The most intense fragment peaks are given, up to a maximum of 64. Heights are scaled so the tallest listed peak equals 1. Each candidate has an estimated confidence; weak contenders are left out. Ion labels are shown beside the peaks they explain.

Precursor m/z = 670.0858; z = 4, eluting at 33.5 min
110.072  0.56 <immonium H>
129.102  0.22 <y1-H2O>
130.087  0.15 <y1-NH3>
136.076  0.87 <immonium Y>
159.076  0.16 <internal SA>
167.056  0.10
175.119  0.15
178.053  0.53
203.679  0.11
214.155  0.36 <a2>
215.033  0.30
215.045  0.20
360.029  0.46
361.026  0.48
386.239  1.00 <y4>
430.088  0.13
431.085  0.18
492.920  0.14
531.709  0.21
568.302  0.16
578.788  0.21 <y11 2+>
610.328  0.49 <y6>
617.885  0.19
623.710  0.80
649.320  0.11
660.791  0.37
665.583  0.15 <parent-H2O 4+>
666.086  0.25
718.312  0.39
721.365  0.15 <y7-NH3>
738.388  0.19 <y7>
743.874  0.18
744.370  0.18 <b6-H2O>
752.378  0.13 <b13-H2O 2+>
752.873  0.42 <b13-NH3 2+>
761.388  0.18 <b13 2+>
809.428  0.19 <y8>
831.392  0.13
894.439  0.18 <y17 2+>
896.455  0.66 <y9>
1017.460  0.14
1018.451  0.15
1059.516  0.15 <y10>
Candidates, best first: {"QIHM[Oxidation]VHKPGLYNSPYSAQSHPAAK": "90%"}
Modified residues: oxidation on M4 | Formula: C119H181N35O34S | Precursor error: -3.4 ppm | Explained intensity: 53% | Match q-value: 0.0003 | Protein match: Sorbin and SH3 domain-containing protein 2 (Sorbs2, Q3UTJ2) | Protein positions: 204-227 | Species: Mus musculus | Precursor neutral mass: 2676.314 Da

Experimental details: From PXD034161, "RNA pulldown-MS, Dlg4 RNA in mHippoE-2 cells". The biological material was derived from Mus musculus. The digesting enzyme was trypsin. These spectra were measured on Q Exactive HF.